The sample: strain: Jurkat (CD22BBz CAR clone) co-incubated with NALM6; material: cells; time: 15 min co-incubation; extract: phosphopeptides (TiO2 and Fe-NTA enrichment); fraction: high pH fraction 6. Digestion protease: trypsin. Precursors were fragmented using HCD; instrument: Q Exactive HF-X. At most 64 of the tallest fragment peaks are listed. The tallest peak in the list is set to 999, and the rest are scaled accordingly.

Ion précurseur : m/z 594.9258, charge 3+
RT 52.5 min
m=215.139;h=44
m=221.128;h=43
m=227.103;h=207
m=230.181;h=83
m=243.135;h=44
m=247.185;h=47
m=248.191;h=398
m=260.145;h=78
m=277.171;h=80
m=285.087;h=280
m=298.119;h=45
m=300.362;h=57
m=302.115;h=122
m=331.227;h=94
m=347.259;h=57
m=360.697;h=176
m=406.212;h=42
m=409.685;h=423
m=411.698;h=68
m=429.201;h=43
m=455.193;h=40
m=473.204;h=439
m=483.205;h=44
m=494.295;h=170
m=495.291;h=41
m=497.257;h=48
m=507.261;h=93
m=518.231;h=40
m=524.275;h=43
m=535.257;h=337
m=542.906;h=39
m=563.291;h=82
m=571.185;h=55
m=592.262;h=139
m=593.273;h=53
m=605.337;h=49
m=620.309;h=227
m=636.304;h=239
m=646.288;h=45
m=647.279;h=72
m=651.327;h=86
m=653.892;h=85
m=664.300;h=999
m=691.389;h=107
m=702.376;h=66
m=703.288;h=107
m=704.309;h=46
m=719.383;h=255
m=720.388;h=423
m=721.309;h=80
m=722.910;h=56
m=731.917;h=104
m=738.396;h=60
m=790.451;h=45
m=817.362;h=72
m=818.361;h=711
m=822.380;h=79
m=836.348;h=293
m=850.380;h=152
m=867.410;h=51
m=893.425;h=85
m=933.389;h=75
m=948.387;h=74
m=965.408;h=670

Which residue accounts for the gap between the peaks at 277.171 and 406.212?
The separation is 129.041, consistent with glutamate (E) at residue mass 129.043.

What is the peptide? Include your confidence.
1) NR[+6.0201]EEEWDPEYT[+79.9663]PK[+4.0251] [99%]

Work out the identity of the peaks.
int PE 227.103, y2-H2O 230.181, y2 248.191, b2-NH3 260.145, b2 277.171, int WD 302.115, y3-H3PO4 331.227, y6-H3PO4²⁺ 360.697, b3 406.212, y6²⁺ 409.685, y3 429.201, b7²⁺ 483.205, y4-H3PO4 494.295, a4 507.261, b4-NH3 518.231, b4 535.257, y4 592.262, a5 636.304, b5-H2O 646.288, b5-NH3 647.279, b5 664.300, y5-H2O 703.288, y6-H3PO4 720.388, y5 721.309, y6 818.361, a6 822.380, b6 850.380, y7 933.389, b7-NH3 948.387, b7 965.408

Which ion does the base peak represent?
m/z 664.300 is identified as b5, representing the first 5 residues (NREEE), charge 1+.